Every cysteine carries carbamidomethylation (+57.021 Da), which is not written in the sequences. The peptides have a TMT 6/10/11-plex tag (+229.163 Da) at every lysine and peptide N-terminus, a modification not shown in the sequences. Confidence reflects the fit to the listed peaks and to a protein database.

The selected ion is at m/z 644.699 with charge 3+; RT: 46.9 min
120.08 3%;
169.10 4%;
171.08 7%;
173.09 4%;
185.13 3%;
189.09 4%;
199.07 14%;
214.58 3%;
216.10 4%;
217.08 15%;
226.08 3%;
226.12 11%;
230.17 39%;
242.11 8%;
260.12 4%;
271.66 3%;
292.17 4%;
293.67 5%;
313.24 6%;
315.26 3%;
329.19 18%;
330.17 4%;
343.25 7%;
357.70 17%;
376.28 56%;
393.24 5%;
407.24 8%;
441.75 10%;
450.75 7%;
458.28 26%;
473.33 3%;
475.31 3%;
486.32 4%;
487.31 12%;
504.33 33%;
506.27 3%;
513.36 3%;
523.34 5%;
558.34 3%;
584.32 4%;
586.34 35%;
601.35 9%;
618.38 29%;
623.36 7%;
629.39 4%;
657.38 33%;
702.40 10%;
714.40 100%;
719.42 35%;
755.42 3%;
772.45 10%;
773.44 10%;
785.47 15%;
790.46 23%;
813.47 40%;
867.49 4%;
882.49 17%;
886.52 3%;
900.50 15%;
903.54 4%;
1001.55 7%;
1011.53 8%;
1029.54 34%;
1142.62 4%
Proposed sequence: LDQAGVSELATNQK [secure, 99%]
Modified residues: only the fixed ones
Formula: C77[13C]8H144N20[15N]2O28
Share of listed intensity explained: 80%
Cleavages seen: 13 of 13
Identified fragments: 714.40 is b5+, 376.28 is y1+, 813.47 is b6+, 230.17 is intact tag, 719.42 is y4+, 586.34 is b3+, 1029.54 is b8+, 504.33 is y2+, 657.38 is b4+, 618.38 is y3+, 458.28 is b2+, 790.46 is y5+, 882.49 is b7-H2O+, 217.08 is SE internal, 785.47 is a6+, 900.50 is b7+, 199.07 is SE-H2O internal, 487.31 is y2-NH3+, 702.40 is y4-NH3+, 773.44 is y5-NH3+, 772.45 is y5-H2O+, 601.35 is y3-NH3+, 1011.53 is b8-H2O+, 1001.55 is a8+, 343.25 is b1+, 189.09 is SE-CO internal, 1142.62 is b9+, 903.54 is y6+, 330.17 is SEL internal, 486.32 is y2-H2O+, 216.10 is TN internal, 173.09 is AT internal, 558.34 is a3+, 315.26 is a1+, 185.13 is LA internal, 886.52 is y6-NH3+

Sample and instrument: The protease used was trypsin.